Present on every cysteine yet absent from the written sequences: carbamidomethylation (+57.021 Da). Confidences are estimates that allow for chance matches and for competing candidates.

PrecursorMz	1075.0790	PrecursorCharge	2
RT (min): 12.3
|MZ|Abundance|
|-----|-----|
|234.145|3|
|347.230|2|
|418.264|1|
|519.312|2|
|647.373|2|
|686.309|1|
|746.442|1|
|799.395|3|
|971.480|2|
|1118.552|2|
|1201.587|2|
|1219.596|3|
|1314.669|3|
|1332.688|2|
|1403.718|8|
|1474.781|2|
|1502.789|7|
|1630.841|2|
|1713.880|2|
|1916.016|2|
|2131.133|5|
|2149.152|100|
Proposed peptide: no reliable match
Observed mass: 2148.143 Da

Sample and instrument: Sample conditions: organism: Helicobacter pylori. Digested with trypsin.